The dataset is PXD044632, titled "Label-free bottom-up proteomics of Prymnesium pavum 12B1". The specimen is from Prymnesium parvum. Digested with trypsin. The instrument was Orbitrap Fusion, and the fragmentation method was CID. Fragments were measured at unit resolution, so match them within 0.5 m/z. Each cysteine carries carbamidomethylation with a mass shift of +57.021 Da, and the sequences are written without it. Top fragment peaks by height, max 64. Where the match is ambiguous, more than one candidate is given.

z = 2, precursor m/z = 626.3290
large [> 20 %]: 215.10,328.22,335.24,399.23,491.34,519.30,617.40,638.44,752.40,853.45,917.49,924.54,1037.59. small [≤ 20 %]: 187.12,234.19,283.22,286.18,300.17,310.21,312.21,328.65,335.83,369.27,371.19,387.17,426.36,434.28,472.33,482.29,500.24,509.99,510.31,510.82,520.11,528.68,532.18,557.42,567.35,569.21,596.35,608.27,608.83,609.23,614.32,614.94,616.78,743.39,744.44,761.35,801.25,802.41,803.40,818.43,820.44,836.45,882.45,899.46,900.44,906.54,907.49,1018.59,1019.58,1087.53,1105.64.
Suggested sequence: DVIATNFGVTSK
How sure: 99%
PTMs: none; Chemical formula: C55H90N14O19; Calculated mass: 1250.6507 Da; Error: -5.8 ppm; Backbone bonds with an ion: 10 of 11; Taxon: Prymnesium parvum
Matched peaks:
234.19: y2 +SK
335.24: y3 +T
434.28: y4 +V
491.34: y5 +G
638.44: y6 +F
752.40: y7 +N
853.45: y8 +T
924.54: y9 +A
1037.59: y10 +I
519.30: y10(2+)
215.10: b2 +DV
328.22: b3 +I
399.23: b4 +A
500.24: b5 +T
614.32: b6 +N
761.35: b7 +F
818.43: b8 +G
917.49: b9 +V
1018.59: b10 +T
1105.64: b11 +S
906.54: y9-H2O
510.31: y10-H2O(2+)
310.21: b3-H2O
482.29: b5-H2O
596.35: b6-H2O
743.39: b7-H2O
899.46: b9-H2O
900.44: b9-NH3
1087.53: b11-H2O
187.12: a2
472.33: a5
617.40: p-H2O(2+)